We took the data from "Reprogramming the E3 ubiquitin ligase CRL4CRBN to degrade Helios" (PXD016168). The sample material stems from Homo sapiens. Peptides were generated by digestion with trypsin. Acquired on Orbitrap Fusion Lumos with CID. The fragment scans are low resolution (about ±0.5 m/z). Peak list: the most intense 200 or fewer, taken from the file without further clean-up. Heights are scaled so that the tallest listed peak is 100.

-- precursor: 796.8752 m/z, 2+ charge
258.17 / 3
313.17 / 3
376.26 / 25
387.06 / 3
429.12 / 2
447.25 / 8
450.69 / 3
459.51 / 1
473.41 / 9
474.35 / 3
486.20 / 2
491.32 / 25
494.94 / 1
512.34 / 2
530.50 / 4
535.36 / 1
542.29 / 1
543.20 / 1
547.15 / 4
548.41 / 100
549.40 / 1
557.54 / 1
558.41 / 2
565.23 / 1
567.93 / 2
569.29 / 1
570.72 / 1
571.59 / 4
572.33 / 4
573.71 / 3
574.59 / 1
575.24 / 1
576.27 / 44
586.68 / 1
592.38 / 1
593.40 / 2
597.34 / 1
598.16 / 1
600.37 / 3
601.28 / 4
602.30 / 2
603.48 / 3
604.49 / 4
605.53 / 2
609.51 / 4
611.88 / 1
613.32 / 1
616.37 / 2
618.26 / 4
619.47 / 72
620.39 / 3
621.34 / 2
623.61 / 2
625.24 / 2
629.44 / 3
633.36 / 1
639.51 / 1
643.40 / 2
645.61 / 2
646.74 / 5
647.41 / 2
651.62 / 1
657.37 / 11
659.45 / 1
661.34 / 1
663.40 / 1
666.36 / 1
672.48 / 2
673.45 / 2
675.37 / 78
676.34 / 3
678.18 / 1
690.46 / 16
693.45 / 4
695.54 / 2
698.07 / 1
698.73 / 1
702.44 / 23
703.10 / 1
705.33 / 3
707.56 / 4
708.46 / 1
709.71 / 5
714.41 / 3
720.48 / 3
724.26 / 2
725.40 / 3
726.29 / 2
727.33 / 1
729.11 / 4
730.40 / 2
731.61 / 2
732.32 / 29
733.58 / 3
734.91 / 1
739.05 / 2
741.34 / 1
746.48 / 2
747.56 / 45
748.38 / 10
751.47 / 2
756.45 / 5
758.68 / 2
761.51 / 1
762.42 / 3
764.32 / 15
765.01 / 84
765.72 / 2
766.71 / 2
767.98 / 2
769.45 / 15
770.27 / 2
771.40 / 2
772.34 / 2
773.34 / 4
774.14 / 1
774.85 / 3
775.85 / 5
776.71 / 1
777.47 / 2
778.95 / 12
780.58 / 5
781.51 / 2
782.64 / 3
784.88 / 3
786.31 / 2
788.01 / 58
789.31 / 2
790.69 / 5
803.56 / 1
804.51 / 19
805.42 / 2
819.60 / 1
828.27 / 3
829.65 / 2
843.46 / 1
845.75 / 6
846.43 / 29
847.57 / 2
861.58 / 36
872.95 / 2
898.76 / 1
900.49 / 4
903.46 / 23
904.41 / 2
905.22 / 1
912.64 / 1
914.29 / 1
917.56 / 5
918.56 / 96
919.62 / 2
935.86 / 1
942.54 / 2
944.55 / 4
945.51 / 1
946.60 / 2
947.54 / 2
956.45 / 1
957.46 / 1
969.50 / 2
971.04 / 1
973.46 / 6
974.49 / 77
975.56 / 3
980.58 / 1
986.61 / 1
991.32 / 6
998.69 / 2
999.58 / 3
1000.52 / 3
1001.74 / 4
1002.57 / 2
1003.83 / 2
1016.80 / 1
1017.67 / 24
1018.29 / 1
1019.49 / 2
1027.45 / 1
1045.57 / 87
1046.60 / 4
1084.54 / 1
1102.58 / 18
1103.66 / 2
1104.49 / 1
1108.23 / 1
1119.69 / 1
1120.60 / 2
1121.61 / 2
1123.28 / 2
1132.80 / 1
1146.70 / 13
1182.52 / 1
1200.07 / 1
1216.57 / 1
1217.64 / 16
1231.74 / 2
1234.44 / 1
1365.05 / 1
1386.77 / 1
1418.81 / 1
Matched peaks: y3 548.41 | y9 918.56 | b12 1045.57 | b6 675.37 | b11 974.49 | y4 619.47 | precursor-H2O^2 788.01 | y6 747.56 | b5 576.27 | y8 861.58 | b7 732.32 | b9 846.43 | b3 376.26 | y2 491.32 | y10 1017.67 | y14^2 702.44 | b10 903.46 | y7 804.51 | b13 1102.58 | y5 690.46 | y12 or b14 1217.64 | y11 1146.70 | b6-H2O 657.37 | y6 iso1 748.38 | y2-H2O 473.41 | b4 447.25 | b12 iso1 1046.60 | y9-H2O 900.49 | y3-H2O 530.50 | b7-H2O 714.41 | b11 iso1 975.56 | y10-H2O 999.58 | y4 iso1 620.39 | b6 iso1 676.34 | y9 iso1 919.62 | a6 647.41 | y7 iso1 805.42 | b10 iso1 904.41 | b8-H2O 771.40 | y5-NH3 673.45 | b13 iso1 1103.66 | b9 iso1 847.57 | y3 iso1 549.40
Best match: (ac)-M(ox)GEAEVGGGGAAGDK(tmt)
Assignment confidence: confident
PTMs: acetylation on the N-terminus, oxidation on M1 and a TMT 6/10/11-plex tag on K15; Chemical formula: C61[13C]4H106N17[15N]O26S; Monoisotopic mass: 1591.7351 Da; Precursor error: +0.5 ppm; Intensity explained: 70%; Bonds covered: 12 of 14; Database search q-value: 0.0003; Protein: MRG/MORF4L-binding protein (MRGBP, Q9NV56); Protein positions: 1-15; Taxon: Homo sapiens; Residues the ladder does not order: G2-E3, D14-K15